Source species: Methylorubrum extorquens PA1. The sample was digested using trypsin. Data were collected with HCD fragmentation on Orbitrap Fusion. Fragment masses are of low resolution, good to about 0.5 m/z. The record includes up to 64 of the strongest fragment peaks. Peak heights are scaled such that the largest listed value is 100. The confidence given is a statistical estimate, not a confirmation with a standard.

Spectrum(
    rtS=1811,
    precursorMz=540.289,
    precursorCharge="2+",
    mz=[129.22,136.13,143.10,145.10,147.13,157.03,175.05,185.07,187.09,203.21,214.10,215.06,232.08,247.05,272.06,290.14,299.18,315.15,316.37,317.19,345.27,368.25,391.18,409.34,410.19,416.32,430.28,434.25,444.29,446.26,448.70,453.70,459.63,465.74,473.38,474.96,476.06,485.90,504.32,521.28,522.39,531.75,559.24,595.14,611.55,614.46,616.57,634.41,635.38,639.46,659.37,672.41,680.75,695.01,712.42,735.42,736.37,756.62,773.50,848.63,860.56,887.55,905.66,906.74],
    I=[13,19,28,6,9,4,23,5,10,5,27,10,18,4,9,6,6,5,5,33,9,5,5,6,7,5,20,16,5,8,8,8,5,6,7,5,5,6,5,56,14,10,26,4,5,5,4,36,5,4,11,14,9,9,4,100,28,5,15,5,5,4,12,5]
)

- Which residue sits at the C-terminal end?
  R = arginine.

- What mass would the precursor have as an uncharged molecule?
  1078.563 Da, obtained as 2 × (m/z − 1.00728).

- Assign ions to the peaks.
  434.25 is y4; 521.28 is y5; 634.41 is y6; 735.42 is y7; 368.25 is y7^2; 848.63 is y8; 232.08 is b3; 345.27 is b4; 446.26 is b5; 559.24 is b6; 504.32 is y5-17; 214.10 is b3-18; 147.13 is a2; 317.19 is a4; 175.05 is b2 or y1; 905.66 is y9 or b10; 522.39 is y5 M+1; 635.38 is y6 M+1; 736.37 is y7 M+1

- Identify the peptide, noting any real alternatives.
  SSGITLSSATR (confident, 99%)

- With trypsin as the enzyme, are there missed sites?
  The peptide contains none.

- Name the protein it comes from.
  Flagellin (BK022_22725, A0A1S1NW40), residues 2 to 12 (not unique: other genes encoding it, 2).